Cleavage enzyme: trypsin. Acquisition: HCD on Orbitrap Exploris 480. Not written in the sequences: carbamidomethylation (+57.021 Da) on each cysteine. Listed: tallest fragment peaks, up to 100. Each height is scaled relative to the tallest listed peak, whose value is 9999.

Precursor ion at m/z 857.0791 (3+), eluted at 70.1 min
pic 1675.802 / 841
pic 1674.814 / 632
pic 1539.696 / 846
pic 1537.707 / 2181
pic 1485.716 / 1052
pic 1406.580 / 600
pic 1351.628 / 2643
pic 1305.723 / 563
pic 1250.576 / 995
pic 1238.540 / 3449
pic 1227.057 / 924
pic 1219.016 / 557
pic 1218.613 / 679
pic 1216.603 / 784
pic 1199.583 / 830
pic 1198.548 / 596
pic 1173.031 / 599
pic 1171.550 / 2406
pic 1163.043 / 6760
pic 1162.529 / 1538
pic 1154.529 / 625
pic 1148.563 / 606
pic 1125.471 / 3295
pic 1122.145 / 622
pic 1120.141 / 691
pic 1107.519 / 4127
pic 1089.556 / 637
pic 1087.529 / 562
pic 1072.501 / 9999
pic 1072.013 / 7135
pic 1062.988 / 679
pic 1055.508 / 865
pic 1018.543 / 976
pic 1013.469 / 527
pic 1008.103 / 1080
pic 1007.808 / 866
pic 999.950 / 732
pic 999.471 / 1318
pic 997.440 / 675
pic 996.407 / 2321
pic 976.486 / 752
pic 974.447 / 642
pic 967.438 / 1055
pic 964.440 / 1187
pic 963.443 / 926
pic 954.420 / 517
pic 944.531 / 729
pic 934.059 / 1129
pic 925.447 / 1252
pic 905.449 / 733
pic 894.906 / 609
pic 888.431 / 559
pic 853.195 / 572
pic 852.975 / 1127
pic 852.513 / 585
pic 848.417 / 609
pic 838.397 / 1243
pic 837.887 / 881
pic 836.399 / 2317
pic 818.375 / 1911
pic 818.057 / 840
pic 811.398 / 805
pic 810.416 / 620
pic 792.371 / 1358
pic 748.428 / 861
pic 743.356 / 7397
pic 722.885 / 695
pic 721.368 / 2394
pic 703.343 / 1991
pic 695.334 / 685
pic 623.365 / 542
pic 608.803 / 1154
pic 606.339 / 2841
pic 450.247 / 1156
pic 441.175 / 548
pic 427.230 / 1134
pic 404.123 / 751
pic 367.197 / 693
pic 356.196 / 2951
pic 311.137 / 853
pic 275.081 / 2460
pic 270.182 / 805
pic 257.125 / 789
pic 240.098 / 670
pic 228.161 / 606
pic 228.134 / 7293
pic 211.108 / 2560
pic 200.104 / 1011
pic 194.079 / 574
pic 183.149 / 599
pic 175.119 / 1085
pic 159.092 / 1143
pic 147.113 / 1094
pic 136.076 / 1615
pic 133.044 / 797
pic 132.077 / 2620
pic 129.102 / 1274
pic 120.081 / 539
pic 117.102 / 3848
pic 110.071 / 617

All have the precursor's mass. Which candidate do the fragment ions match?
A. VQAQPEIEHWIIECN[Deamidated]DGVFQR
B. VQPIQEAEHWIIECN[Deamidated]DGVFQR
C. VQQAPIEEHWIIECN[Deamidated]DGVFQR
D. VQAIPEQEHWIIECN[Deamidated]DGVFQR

Answer: C (VQQAPIEEHWIIECN[Deamidated]DGVFQR). Tally of matched b and y ions: 17 for A, 15 for B, 19 for C and 15 for D.

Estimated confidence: secure
Annotated peaks:
m/z 110.071: immonium H
m/z 120.081: immonium F
m/z 133.044: immonium C(cam)
m/z 159.092: immonium W
m/z 175.119: y1
m/z 200.104: internal QA
m/z 211.108: b2-17
m/z 228.134: b2
m/z 257.125: internal QQ
m/z 356.196: b3
m/z 427.230: b4
m/z 450.247: y3
m/z 606.339: y5
m/z 703.343: y6-18
m/z 721.368: y6
m/z 722.885: b12^2
m/z 792.371: internal PIEEHW
m/z 818.375: y7-18
m/z 836.399: y7
m/z 837.887: y13^2
m/z 996.407: y8
m/z 1062.988: y17-18^2
m/z 1072.013: y17^2
m/z 1107.519: y18^2
m/z 1125.471: y9
m/z 1162.529: y19-18^2
m/z 1163.043: y19-17^2
m/z 1171.550: y19^2
m/z 1218.613: b10
m/z 1227.057: y20-17^2
m/z 1238.540: y10
m/z 1351.628: y11
m/z 1537.707: y12